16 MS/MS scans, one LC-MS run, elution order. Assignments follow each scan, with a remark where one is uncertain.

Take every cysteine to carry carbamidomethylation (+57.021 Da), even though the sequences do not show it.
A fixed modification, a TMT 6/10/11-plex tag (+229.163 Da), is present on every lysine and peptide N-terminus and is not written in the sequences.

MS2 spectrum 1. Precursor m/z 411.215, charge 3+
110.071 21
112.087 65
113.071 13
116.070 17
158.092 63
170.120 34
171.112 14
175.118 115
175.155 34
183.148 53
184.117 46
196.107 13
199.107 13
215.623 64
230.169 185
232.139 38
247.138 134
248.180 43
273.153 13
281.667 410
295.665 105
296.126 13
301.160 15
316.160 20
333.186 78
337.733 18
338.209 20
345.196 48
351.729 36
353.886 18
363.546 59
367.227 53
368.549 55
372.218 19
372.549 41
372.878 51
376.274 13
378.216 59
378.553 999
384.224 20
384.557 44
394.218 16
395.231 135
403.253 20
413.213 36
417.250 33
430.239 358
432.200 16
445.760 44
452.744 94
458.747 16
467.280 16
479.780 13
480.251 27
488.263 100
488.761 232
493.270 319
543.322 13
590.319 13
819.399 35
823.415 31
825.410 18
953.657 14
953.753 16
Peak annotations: 175.118 [y1]; 232.139 [y2]; 333.186 [y3]; 430.239 [y4]; 215.623 [y4^2+]; 543.322 [y5]; 367.227 [b1]; 184.117 [b1^2+]; 296.126 [b3^2+]; 158.092 [y1-NH3]; 316.160 [y3-NH3]; 413.213 [y4-NH3]; 493.270 [b3-H3PO4]; 247.138 [b3-H3PO4^2+]; 590.319 [b4-H3PO4]; 295.665 [b4-H3PO4^2+]; 378.216 [precursor-H3PO4^3+]; 110.071 [immonium H]; 112.087 [immonium R-NH3]; 230.169 [cleaved tag]; 378.553 [precursor-H3PO4^3+ isotope]
Suggested sequence: HGS[Phospho]PLPTGR selected as M+1
Match confidence: probable, 90%

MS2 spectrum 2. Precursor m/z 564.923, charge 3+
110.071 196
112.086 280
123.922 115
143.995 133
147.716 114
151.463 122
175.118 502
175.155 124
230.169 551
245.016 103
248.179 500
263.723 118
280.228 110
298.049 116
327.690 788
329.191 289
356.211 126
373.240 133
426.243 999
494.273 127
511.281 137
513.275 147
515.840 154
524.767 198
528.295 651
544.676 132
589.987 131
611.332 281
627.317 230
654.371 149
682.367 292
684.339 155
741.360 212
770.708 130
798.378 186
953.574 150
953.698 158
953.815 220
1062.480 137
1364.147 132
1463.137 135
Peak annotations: 175.118 [y1]; 329.191 [y3]; 426.243 [y4]; 513.275 [y5]; 627.317 [y7]; 684.339 [y8]; 741.360 [y9]; 798.378 [y10]; 528.295 [b4]; 356.211 [b2-H2O]; 611.332 [b5-H3PO4]; 682.367 [b6-H3PO4]; 112.086 [immonium R-NH3]; 230.169 [cleaved tag]
Suggested sequence: GSPGT[Phospho]AN[Deamidated]GGGGGSPPGR
Match confidence: probable, 90%

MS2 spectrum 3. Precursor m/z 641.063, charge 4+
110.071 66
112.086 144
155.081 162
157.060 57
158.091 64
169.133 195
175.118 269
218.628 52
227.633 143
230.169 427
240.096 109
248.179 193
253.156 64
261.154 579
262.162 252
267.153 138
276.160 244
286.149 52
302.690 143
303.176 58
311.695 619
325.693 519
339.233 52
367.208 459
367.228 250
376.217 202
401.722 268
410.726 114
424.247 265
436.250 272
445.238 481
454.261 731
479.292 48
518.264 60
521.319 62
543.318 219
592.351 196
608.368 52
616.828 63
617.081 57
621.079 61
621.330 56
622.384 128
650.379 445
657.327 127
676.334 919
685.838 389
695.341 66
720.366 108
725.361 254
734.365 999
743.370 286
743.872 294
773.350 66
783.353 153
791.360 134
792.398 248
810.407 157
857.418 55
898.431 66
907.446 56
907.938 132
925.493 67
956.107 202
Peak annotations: 175.118 [y1]; 303.176 [y2]; 518.264 [y4]; 676.334 [y6]; 791.360 [y7]; 783.353 [y14^2+]; 367.228 [b1]; 454.261 [b2]; 227.633 [b2^2+]; 276.160 [b3^2+]; 650.379 [b4]; 325.693 [b4^2+]; 376.217 [b5^2+]; 925.493 [b7]; 158.091 [y1-NH3]; 286.149 [y2-NH3]; 773.350 [y7-H2O]; 657.327 [y12-H3PO4^2+]; 685.838 [y13-H3PO4^2+]; 734.365 [y14-H3PO4^2+]; 907.446 [y18-H3PO4^2+]; 436.250 [b2-H2O]; 218.628 [b2-H2O^2+]; 267.153 [b3-H2O^2+]; 367.208 [b5-H2O^2+]; 410.726 [b6-H2O^2+]; 339.233 [a1]; 622.384 [a4]; 155.081 [int. PG]; 521.319 [int. PGPLR]; 110.071 [immonium H]; 112.086 [immonium R-NH3]; 230.169 [cleaved tag]
Suggested sequence: HSPVTSSAPGPLRS[Phospho]SN[Deamidated]GTSQQR
Match confidence: probable, 90%

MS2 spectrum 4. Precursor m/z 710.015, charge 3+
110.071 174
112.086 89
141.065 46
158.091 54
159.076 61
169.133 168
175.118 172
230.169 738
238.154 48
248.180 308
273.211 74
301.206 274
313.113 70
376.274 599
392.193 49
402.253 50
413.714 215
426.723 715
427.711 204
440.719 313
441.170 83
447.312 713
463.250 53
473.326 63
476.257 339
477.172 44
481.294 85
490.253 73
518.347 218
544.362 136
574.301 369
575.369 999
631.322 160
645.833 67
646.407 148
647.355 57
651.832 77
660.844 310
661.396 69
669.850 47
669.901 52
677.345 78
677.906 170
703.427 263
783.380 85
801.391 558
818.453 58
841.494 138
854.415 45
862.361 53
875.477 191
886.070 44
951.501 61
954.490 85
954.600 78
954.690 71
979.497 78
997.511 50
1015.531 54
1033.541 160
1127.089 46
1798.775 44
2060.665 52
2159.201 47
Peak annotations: 376.274 [y1]; 447.312 [y2]; 518.347 [y3]; 575.369 [y4]; 646.407 [y5]; 703.427 [y6]; 818.453 [y7]; 875.477 [y8]; 1033.541 [y10]; 301.206 [b1]; 402.253 [b2]; 574.301 [b4]; 631.322 [b5]; 1015.531 [y10-H2O]; 801.391 [b7-H3PO4]; 997.511 [b9-H3PO4]; 273.211 [a1]; 141.065 [int. TG-H2O]; 159.076 [int. TG]; 230.169 [cleaved tag]
Suggested sequence: ATGDGTS[Phospho]PVGTGDGAGAAK
Match confidence: favoured, 75%
Alternative assignments: ATGDGT[Phospho]SPVGTGDGAGAAK (outside chance, 25%)

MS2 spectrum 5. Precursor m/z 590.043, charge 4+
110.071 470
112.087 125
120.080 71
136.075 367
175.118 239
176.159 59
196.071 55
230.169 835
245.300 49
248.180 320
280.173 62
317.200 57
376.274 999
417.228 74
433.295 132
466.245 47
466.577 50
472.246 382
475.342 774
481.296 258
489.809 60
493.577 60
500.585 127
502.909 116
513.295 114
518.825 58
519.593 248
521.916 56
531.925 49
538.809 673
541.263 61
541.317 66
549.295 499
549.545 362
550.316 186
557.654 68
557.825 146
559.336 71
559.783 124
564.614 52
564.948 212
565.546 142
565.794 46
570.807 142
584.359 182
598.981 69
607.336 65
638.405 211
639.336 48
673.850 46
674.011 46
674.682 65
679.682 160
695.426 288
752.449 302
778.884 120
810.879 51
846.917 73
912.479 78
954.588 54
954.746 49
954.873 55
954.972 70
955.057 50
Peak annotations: 376.274 [y1]; 475.342 [y2]; 638.405 [y3]; 695.426 [y4]; 752.449 [y5]; 912.479 [y6]; 513.295 [b5^2+]; 570.807 [b6^2+]; 639.336 [b7^2+]; 559.783 [y8-H3PO4^2+]; 673.850 [b8-H3PO4^2+]; 810.879 [b11-H3PO4^2+]; 110.071 [immonium H]; 120.080 [immonium F]; 136.075 [immonium Y]; 230.169 [cleaved tag]
Suggested sequence: GSM[Oxidation]FKDHS[Phospho]CGGYVK selected as M+1
Match confidence: secure, 99%

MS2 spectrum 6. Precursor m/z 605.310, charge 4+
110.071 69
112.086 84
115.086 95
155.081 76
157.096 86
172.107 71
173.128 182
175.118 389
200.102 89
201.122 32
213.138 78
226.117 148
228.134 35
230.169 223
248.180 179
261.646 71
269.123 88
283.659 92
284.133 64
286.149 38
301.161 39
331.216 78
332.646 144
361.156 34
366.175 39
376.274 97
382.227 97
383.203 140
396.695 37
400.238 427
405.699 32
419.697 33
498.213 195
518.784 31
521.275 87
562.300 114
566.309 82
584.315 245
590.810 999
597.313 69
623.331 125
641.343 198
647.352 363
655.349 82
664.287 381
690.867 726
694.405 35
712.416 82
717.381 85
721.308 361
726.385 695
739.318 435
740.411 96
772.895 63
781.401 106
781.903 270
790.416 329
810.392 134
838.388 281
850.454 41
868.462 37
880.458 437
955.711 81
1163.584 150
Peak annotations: 175.118 [y1]; 584.315 [y5]; 655.349 [y6]; 880.458 [y8]; 518.784 [y9^2+]; 562.300 [y10^2+]; 590.810 [y11^2+]; 647.352 [y12^2+]; 690.867 [y13^2+]; 726.385 [y14^2+]; 790.416 [y15^2+]; 868.462 [y17^2+]; 331.216 [b1]; 498.213 [b2]; 739.318 [b5]; 838.388 [b6]; 286.149 [y2-NH3]; 383.203 [y3-NH3]; 1163.584 [y11-NH3]; 717.381 [y14-H2O^2+]; 781.903 [y15-NH3^2+]; 400.238 [b2-H3PO4]; 664.287 [b4-H2O]; 641.343 [b5-H3PO4]; 721.308 [b5-H2O]; 740.411 [b6-H3PO4]; 810.392 [a6]; 157.096 [int. GV]; 172.107 [int. QA-CO]; 173.128 [int. SI-CO]; 200.102 [int. QA]; 201.122 [int. SI]; 226.117 [int. PQ]; 228.134 [int. VQ]; 301.161 [int. GSR]; 112.086 [immonium R-NH3]; 230.169 [cleaved tag]
Suggested sequence: TS[Phospho]PSGVQASIGSRPQAPSPQR selected as M+1
Match confidence: secure, 99%

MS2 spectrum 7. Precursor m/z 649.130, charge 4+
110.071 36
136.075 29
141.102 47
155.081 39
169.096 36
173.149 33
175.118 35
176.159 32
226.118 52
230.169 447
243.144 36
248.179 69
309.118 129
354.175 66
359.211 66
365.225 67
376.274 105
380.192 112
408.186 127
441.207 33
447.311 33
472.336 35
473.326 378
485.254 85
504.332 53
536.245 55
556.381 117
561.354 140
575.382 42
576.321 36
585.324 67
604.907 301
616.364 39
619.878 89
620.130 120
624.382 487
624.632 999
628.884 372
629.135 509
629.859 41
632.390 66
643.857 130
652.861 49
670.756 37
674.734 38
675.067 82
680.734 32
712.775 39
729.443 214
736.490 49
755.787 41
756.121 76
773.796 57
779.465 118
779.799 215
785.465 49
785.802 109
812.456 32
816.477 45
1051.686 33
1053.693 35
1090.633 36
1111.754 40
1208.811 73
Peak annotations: 376.274 [y1]; 473.326 [y2]; 472.336 [y4^2+]; 1111.754 [y6]; 556.381 [y6^2+]; 1208.811 [y7]; 604.907 [y7^2+]; 575.382 [y10^3+]; 670.756 [y14^3+]; 359.211 [b1]; 485.254 [b3-H3PO4]; 643.857 [b10-H3PO4^2+]; 624.382 [precursor-H3PO4^4+]; 736.490 [int. PPALK]; 230.169 [cleaved tag]; 624.632 [precursor-H3PO4^4+ isotope]
Suggested sequence: EGS[Phospho]TGGAGTKPPALKPK selected as M+1
Match confidence: uncertain, 60%
Alternative assignments: EGST[Phospho]GGAGTKPPALKPK selected as M+1 (outside chance, 20%); EGSTGGAGT[Phospho]KPPALKPK selected as M+1 (outside chance, 10%)

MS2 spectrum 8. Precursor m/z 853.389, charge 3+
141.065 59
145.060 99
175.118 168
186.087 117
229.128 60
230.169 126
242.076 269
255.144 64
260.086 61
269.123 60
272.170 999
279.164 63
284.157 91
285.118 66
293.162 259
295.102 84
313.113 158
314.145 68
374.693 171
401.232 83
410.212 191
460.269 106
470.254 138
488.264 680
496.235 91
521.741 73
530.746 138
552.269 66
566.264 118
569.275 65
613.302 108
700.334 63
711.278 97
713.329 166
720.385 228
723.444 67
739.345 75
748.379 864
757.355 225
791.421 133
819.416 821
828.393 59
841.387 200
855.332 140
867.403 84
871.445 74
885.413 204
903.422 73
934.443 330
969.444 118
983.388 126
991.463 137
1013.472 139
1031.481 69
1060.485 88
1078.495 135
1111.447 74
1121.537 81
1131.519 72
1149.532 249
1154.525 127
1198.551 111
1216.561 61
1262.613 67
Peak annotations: 175.118 [y1]; 272.170 [y2]; 711.278 [y7]; 855.332 [y9]; 983.388 [y11]; 1111.447 [y13]; 401.232 [b3]; 488.264 [b4]; 748.379 [b6]; 819.416 [b7]; 934.443 [b8]; 991.463 [b9]; 1078.495 [b10]; 1149.532 [b11]; 1262.613 [b12]; 255.144 [y2-NH3]; 613.302 [y7-H3PO4]; 700.334 [y8-H3PO4]; 757.355 [y9-H3PO4]; 828.393 [y10-H3PO4]; 885.413 [y11-H3PO4]; 1013.472 [y13-H3PO4]; 1198.551 [y16-H3PO4]; 470.254 [b4-H2O]; 1060.485 [b10-H2O]; 1131.519 [b11-H2O]; 460.269 [a4]; 720.385 [a6]; 791.421 [a7]; 1121.537 [a11]; 145.060 [int. GS]; 186.087 [int. GGA]; 242.076 [int. N[Deamidated]GS-H2O]; 260.086 [int. N[Deamidated]GS]; 230.169 [cleaved tag]
Suggested sequence: GGGSPYAN[Deamidated]GSALGGAGAGAGSGGGTS[Phospho]PR
Match confidence: probable, 90%

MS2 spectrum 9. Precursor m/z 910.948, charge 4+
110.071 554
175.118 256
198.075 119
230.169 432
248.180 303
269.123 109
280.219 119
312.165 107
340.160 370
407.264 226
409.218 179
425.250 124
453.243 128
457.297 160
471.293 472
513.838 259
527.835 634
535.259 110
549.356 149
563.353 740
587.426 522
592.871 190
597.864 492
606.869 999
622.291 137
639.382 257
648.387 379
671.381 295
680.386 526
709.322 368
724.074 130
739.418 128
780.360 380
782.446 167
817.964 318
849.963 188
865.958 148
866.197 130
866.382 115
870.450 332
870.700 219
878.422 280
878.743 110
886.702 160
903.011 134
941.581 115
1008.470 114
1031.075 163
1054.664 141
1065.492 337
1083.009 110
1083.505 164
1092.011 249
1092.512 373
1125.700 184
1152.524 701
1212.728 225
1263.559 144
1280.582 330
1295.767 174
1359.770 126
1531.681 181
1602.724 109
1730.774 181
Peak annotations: 175.118 [y1]; 409.218 [y3]; 587.426 [b1]; 407.264 [b3^2+]; 941.581 [b4]; 471.293 [b4^2+]; 1054.664 [b5]; 527.835 [b5^2+]; 1125.700 [b6]; 563.353 [b6^2+]; 1212.728 [b7]; 606.869 [b7^2+]; 1359.770 [b8]; 680.386 [b8^2+]; 849.963 [b13^2+]; 535.259 [y5-H3PO4]; 622.291 [y6-H3PO4]; 709.322 [y7-H3PO4]; 780.360 [y8-H3PO4]; 1008.470 [y10-H3PO4]; 1065.492 [y11-H3PO4]; 1152.524 [y12-H3PO4]; 1280.582 [y13-H3PO4]; 1531.681 [y16-H3PO4]; 1602.724 [y17-H3PO4]; 1730.774 [y19-H3PO4]; 1092.011 [y25-H3PO4^2+]; 597.864 [b7-H2O^2+]; 1295.767 [b8-CH4SO]; 671.381 [b8-H2O^2+]; 269.123 [int. PGGG]; 340.160 [int. PGGGA]; 453.243 [int. PGGGAI]; 110.071 [immonium H]; 230.169 [cleaved tag]; 1092.512 [y25-H3PO4^2+ isotope]
Suggested sequence: KPEQLASM[Oxidation]PGGGAIGAAGGHQSGVEASSGS[Phospho]FSR selected as M+1
Match confidence: probable, 85%
Alternative assignments: KPEQLASM[Oxidation]PGGGAIGAAGGHQSGVEASS[Phospho]GSFSR selected as M+1 (outside chance, 10%); KPEQLASM[Oxidation]PGGGAIGAAGGHQSGVEASSGSFS[Phospho]R selected as M+1 (outside chance, 5%)

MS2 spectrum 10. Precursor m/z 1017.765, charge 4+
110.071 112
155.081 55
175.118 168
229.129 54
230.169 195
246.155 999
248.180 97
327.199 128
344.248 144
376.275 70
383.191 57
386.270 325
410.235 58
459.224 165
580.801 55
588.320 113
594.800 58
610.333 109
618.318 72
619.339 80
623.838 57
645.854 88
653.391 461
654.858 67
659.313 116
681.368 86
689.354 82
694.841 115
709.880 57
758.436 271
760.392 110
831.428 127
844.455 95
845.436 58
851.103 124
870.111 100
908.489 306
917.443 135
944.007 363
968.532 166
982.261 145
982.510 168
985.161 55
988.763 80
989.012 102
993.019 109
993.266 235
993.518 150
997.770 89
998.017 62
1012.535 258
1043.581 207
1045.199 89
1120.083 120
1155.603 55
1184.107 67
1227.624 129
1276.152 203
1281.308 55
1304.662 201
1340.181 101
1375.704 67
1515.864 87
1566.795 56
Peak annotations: 175.118 [y1]; 246.155 [y2]; 618.318 [y6]; 689.354 [y7]; 760.392 [y8]; 831.428 [y9]; 1043.581 [y11]; 1515.864 [y13]; 758.436 [y13^2+]; 844.455 [y15^2+]; 908.489 [y17^2+]; 944.007 [y18^2+]; 1012.535 [y19^2+]; 1120.083 [y21^2+]; 1155.603 [y22^2+]; 1184.107 [y23^2+]; 1227.624 [y24^2+]; 1276.152 [y25^2+]; 851.103 [y25^3+]; 1304.662 [y26^2+]; 870.111 [y26^3+]; 1340.181 [y27^2+]; 1375.704 [y28^2+]; 1566.795 [y32^2+]; 386.270 [b1]; 594.800 [b9^2+]; 694.841 [b11^2+]; 229.129 [y2-NH3]; 653.391 [b4-H3PO4]; 327.199 [b4-H3PO4^2+]; 917.443 [b6-H2O]; 459.224 [b6-H2O^2+]; 610.333 [b10-H3PO4^2+]; 645.854 [b11-H3PO4^2+]; 681.368 [b12-H3PO4^2+]; 709.880 [b13-H3PO4^2+]; 993.019 [precursor-H3PO4^4+]; 155.081 [int. PG]; 383.191 [int. PGVE]; 588.320 [int. DKD]; 110.071 [immonium H]; 230.169 [cleaved tag]; 993.266 [precursor-H3PO4^4+ isotope]; 993.518 [precursor-H3PO4^4+ 2nd isotope]
Suggested sequence: RPTS[Phospho]PSPGVEAAGPSGASQHAGAGDKDVLAAAGVTDAR selected as M+1
Match confidence: probable, 90%
Alternative assignments: RPT[Phospho]SPSPGVEAAGPSGASQHAGAGDKDVLAAAGVTDAR selected as M+1 (outside chance, 5%)

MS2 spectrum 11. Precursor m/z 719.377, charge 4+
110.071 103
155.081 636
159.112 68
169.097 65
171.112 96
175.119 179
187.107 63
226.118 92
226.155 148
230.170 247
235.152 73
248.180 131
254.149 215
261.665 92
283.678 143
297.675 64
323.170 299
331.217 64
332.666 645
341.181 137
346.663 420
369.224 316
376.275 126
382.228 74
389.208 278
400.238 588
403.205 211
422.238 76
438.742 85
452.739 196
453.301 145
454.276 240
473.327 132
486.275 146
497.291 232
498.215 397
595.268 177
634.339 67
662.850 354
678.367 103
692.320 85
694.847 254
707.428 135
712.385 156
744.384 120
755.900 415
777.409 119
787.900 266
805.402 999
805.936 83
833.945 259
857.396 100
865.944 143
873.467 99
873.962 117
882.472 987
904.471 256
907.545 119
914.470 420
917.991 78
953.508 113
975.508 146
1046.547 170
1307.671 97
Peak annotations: 175.119 [y1]; 369.224 [y3]; 486.275 [y8^2+]; 694.847 [y13^2+]; 744.384 [y14^2+]; 787.900 [y15^2+]; 865.944 [y17^2+]; 914.470 [y18^2+]; 331.217 [b1]; 498.215 [b2]; 595.268 [b3]; 692.320 [b4]; 805.402 [b5]; 904.471 [b6]; 975.508 [b7]; 1046.547 [b8]; 907.545 [y8-CH4SO]; 454.276 [y8-CH4SO^2+]; 662.850 [y13-CH4SO^2+]; 712.385 [y14-CH4SO^2+]; 755.900 [y15-CH4SO^2+]; 833.945 [y17-CH4SO^2+]; 882.472 [y18-CH4SO^2+]; 400.238 [b2-H3PO4]; 497.291 [b3-H3PO4]; 707.428 [b5-H3PO4]; 777.409 [a5]; 226.118 [int. APG]; 254.149 [int. PGV]; 341.181 [int. PGVS]; 230.170 [cleaved tag]
Suggested sequence: TS[Phospho]PPLVAAPGVSVGSGTDLVSM[Oxidation]RPPR selected as M+1
Match confidence: secure, 99%

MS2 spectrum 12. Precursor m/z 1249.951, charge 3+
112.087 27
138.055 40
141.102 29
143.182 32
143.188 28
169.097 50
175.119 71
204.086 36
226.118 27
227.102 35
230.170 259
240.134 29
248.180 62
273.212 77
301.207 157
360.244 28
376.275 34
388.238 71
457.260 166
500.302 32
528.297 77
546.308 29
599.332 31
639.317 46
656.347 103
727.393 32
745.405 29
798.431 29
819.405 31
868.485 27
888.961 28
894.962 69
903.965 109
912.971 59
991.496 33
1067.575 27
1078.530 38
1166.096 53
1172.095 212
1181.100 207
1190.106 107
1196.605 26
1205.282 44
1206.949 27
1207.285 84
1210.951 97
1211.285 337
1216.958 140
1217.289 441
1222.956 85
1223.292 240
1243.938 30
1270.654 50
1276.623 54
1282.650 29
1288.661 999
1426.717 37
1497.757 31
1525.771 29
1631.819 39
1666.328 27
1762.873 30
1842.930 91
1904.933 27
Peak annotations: 175.119 [y1]; 656.347 [y8]; 819.405 [y9]; 991.496 [y11]; 1078.530 [y12]; 1288.661 [y14]; 1842.930 [y20]; 1282.650 [y28^2+]; 1525.771 [y34^2+]; 301.207 [b1]; 388.238 [b2]; 639.317 [y8-NH3]; 1270.654 [y14-H2O]; 912.971 [y20-H2O^2+]; 1196.605 [y26-H2O^2+]; 457.260 [b3-H3PO4]; 528.297 [b4-H3PO4]; 599.332 [b5-H3PO4]; 727.393 [b7-H3PO4]; 798.431 [b8-H3PO4]; 903.965 [b19-H3PO4^2+]; 1181.100 [b25-H3PO4^2+]; 273.212 [a1]; 360.244 [a2]; 1216.958 [precursor-H3PO4^3+]; 1243.938 [precursor-NH3^3+]; 141.102 [int. PA-CO]; 169.097 [int. PA]; 226.118 [int. PGA]; 240.134 [int. PAA]; 112.087 [immonium R-NH3]; 230.170 [cleaved tag]; 1217.289 [precursor-H3PO4^3+ isotope]
Suggested sequence: ASS[Phospho]AAGAASTVGPGAARPDTAGPLDPLSATYPAAGAGGR selected as M+1
Match confidence: favoured, 75%
Alternative assignments: ASSAAGAAS[Phospho]TVGPGAARPDTAGPLDPLSATYPAAGAGGR selected as M+1 (outside chance, 10%)

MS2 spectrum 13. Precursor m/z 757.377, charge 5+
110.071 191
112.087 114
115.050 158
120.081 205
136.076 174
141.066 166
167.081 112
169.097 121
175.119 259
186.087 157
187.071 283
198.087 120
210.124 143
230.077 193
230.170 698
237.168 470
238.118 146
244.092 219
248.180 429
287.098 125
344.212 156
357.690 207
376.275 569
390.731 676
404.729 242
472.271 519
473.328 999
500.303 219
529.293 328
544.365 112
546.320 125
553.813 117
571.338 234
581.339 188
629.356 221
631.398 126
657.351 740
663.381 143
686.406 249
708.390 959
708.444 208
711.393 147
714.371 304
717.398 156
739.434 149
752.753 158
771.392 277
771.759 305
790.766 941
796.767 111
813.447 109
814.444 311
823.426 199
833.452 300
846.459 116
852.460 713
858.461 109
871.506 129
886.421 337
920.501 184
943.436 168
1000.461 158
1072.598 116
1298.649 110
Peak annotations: 376.275 [y1]; 473.328 [y2]; 237.168 [y2^2+]; 544.365 [y3]; 631.398 [y4]; 920.501 [y14^2+]; 823.426 [y22^3+]; 344.212 [b2]; 472.271 [b3]; 529.293 [b4]; 657.351 [b5]; 714.371 [b6]; 771.392 [b7]; 886.421 [b8]; 943.436 [b9]; 1000.461 [b10]; 1072.598 [y9-H3PO4]; 663.381 [y11-H3PO4^2+]; 871.506 [y14-H3PO4^2+]; 629.356 [a5]; 186.087 [int. GGA]; 230.077 [int. GGD]; 244.092 [int. GGE]; 287.098 [int. GGDG]; 112.087 [immonium R-NH3]; 120.081 [immonium F]; 230.170 [cleaved tag]
Suggested sequence: GGQGQGGDGGEGGAGGGGATLDIFRPRPS[Phospho]AGFSAPK selected as M+1
Match confidence: probable, 90%
Alternative assignments: GGQGQGGDGGEGGAGGGGATLDIFRPRPSAGFS[Phospho]APK selected as M+1 (outside chance, 5%)

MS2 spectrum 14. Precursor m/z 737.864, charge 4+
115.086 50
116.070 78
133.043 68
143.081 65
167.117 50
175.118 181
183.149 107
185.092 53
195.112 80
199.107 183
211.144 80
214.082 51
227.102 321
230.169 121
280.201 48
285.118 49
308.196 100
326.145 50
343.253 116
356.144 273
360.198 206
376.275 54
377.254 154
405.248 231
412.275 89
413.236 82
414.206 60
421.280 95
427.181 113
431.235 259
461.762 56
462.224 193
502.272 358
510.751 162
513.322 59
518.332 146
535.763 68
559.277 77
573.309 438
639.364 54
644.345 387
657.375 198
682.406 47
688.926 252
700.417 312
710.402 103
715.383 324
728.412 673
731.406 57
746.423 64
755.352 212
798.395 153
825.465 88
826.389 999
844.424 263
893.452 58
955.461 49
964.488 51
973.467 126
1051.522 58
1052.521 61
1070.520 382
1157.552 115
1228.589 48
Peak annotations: 175.118 [y1]; 360.198 [y3]; 431.235 [y4]; 502.272 [y5]; 573.309 [y6]; 644.345 [y7]; 715.383 [y8]; 844.424 [y9]; 973.467 [y10]; 1070.520 [y11]; 535.763 [y11^2+]; 1157.552 [y12]; 1228.589 [y13]; 343.253 [b1]; 755.352 [b5]; 826.389 [b6]; 414.206 [y4-NH3]; 955.461 [y10-H2O]; 412.275 [b2-H3PO4]; 513.322 [b3-H3PO4]; 657.375 [b5-H3PO4]; 728.412 [b6-H3PO4]; 825.465 [b7-H3PO4]; 798.395 [a6]; 115.086 [int. AA-CO]; 143.081 [int. AA]; 167.117 [int. PP-CO]; 183.149 [int. PI-CO]; 185.092 [int. SP]; 195.112 [int. PP]; 199.107 [int. PE-CO]; 211.144 [int. PI]; 227.102 [int. PE]; 308.196 [int. PPI]; 356.144 [int. PEE]; 405.248 [int. PPPI]; 421.280 [int. PPIL]; 427.181 [int. PEEA]; 518.332 [int. PPPIL]; 133.043 [immonium C(cam)]; 230.169 [cleaved tag]
Suggested sequence: LS[Phospho]TSGAPPPILSGCAASPEEAAAAAGQR selected as M+2
Match confidence: favoured, 70%
Alternative assignments: LST[Phospho]SGAPPPILSGCAASPEEAAAAAGQR selected as M+2 (outside chance, 15%); LSTS[Phospho]GAPPPILSGCAASPEEAAAAAGQR selected as M+2 (outside chance, 15%)

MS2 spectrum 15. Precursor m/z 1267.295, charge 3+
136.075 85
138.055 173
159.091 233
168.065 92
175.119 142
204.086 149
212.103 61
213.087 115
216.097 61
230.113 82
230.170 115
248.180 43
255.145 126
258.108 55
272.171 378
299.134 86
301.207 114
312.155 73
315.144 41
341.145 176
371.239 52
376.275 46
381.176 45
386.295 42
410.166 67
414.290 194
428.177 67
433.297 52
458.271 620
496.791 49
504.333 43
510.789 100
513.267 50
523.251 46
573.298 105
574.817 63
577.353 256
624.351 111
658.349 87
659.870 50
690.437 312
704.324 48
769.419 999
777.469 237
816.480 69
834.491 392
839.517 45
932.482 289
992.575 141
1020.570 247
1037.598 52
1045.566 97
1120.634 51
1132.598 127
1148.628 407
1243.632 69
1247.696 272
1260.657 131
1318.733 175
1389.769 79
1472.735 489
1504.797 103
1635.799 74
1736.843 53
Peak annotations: 175.119 [y1]; 272.171 [y2]; 371.239 [y3]; 458.271 [y4]; 573.298 [y5]; 769.419 [y7]; 932.482 [y8]; 1045.566 [y9]; 1132.598 [y10]; 1260.657 [y11]; 1472.735 [y13]; 1635.799 [y14]; 1736.843 [y15]; 301.207 [b1]; 414.290 [b2]; 577.353 [b3]; 690.437 [b4]; 777.469 [b5]; 834.491 [b6]; 1020.570 [b7]; 1148.628 [b8]; 1247.696 [b9]; 1318.733 [b10]; 1389.769 [b11]; 1504.797 [b12]; 255.145 [y2-NH3]; 1243.632 [y11-NH3]; 816.480 [b6-H2O]; 386.295 [a2]; 992.575 [a7]; 1120.634 [a8]; 212.103 [int. QT-H2O]; 213.087 [int. PD]; 216.097 [int. SQ]; 230.113 [int. QT]; 258.108 [int. AAD]; 312.155 [int. PVD]; 315.144 [int. WQ]; 341.145 [int. PDQ]; 428.177 [int. PDQS]; 704.324 [int. PDQSLY]; 136.075 [immonium Y]; 159.091 [immonium W]; 230.170 [cleaved tag]
Suggested sequence: AIYLSGWQVAADAN[Deamidated]SASQTYPDQSLYPVDSVPR
Match confidence: uncertain, 60%
Alternative assignments: AIYLSGWQVAADANSASQTYPDQSLYPVDSVPR selected as M+1 (outside chance, 15%); AIYLSGWQVAADANSASQ[Deamidated]TYPDQSLYPVDSVPR (outside chance, 15%)

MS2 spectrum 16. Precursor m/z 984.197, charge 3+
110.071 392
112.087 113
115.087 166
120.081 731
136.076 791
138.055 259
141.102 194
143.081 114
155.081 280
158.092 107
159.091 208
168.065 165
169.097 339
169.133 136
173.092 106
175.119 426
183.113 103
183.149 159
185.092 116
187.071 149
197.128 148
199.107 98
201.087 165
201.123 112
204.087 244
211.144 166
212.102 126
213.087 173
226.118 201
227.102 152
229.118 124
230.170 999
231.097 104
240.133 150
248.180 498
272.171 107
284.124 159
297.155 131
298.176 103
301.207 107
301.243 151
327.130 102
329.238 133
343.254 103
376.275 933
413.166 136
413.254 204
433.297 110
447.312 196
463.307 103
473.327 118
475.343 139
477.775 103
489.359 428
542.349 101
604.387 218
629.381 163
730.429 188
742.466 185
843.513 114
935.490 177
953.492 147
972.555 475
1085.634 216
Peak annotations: 376.275 [y1]; 489.359 [y2]; 604.387 [y3]; 329.238 [b1]; 542.349 [b3]; 629.381 [b4]; 742.466 [b5]; 843.513 [b6]; 972.555 [b7]; 1085.634 [b8]; 301.243 [a1]; 120.081 [immonium F]; 136.076 [immonium Y]; 230.170 [cleaved tag]
Suggested sequence: VVNSITELYTFMDTSNSTLDLK selected as M+1
Match confidence: probable, 90%

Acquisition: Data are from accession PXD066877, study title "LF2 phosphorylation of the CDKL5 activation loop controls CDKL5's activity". Species: Chlamydomonas reinhardtii. Conditions of this sample: method: TMT 6-plex, Q Exactive Plus. The peptides come from proteins digested with trypsin. These are HCD spectra.